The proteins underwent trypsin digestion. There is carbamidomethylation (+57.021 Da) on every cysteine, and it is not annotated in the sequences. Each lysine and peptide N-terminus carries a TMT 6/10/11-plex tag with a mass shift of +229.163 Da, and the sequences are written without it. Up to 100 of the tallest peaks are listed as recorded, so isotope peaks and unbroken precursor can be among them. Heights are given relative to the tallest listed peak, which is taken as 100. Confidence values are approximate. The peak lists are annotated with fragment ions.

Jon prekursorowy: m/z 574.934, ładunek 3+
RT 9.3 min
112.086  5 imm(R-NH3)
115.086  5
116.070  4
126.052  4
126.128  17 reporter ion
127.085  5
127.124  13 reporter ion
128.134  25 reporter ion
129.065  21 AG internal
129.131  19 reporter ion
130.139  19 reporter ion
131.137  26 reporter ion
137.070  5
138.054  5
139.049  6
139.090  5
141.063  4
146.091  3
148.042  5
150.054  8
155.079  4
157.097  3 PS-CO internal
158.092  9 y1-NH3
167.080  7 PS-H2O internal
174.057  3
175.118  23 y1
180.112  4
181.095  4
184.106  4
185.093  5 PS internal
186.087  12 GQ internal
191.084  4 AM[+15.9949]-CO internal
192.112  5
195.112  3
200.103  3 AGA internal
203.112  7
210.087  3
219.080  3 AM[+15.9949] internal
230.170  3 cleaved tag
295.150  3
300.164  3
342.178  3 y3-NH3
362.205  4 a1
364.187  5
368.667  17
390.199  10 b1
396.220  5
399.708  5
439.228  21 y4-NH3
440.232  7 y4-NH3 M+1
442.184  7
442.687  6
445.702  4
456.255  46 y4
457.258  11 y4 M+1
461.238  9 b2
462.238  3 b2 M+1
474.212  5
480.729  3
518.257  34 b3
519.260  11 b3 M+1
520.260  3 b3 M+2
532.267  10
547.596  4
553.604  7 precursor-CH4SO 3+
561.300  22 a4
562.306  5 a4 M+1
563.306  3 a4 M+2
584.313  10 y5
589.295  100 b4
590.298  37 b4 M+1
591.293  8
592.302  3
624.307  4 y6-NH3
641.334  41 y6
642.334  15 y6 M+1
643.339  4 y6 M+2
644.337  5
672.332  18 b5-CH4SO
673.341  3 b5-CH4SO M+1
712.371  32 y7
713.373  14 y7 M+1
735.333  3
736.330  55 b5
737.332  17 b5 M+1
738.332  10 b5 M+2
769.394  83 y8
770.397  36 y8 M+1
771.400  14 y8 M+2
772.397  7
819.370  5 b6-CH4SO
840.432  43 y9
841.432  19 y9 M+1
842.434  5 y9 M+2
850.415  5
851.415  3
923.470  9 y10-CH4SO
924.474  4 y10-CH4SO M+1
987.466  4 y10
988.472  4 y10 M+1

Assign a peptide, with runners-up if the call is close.
CAGAM[+15.9949]M[+15.9949]AGAGQPSPR
Chance of being right: 0.99

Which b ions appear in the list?
b1, b2, b3, b4 and b5.